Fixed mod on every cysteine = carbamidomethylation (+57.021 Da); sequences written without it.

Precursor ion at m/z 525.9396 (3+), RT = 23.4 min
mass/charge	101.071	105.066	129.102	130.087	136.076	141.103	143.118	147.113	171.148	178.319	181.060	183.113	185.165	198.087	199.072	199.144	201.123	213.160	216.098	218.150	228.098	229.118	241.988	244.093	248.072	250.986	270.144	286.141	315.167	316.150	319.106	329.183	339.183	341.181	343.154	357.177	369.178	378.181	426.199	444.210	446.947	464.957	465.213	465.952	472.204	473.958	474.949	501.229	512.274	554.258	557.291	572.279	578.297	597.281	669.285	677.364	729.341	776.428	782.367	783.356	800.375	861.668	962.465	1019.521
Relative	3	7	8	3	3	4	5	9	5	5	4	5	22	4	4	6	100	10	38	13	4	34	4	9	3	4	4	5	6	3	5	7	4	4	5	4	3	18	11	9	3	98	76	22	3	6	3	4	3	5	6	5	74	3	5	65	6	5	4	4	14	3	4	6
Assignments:
m/z 147.113: y1 +K
m/z 218.150: y2 +A
m/z 378.181: y3 +C
m/z 465.213: y4 +S
m/z 578.297: y5 +I
m/z 677.364: y6 +V
m/z 339.183: y6^2
m/z 776.428: y7 +V
m/z 1019.521: y10 +GDA
m/z 229.118: b2 +DL
m/z 316.150: b3 +S
m/z 444.210: b4 +Q
m/z 557.291: b5 +I
m/z 729.341: b7 +GD
m/z 800.375: b8 +A
m/z 129.102: y1-18
m/z 130.087: y1-17
m/z 426.199: b4-18
m/z 597.281: b6-17
m/z 782.367: b8-18
m/z 783.356: b8-17
m/z 201.123: a2
m/z 171.148: int VV-28
m/z 185.165: int VI-28
m/z 198.087: int SQ-18
m/z 199.144: int VV
m/z 213.160: int VI
m/z 216.098: int SQ
m/z 244.093: int GDA
m/z 248.072: int SC
m/z 286.141: int IGD
m/z 319.106: int SCA
m/z 329.183: int LSQ
m/z 357.177: int IGDA
m/z 101.071: immonium Q
Peptide matches:
- DLSQIGDAVVISCAK - 0.99
Mods: only the fixed ones
Elemental formula: C66H114N18O24S
Calculated monoisotopic mass: 1574.7974 Da
Precursor mass error: -0.3 ppm
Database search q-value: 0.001
Observed mass: 1574.797 Da

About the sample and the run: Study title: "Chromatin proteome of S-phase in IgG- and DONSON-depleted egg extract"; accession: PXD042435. The sample is from Xenopus laevis. Sample conditions: material: egg extract replicating chromatin; fraction: band 10. Digestion enzyme: trypsin. Acquired on Orbitrap Fusion Lumos.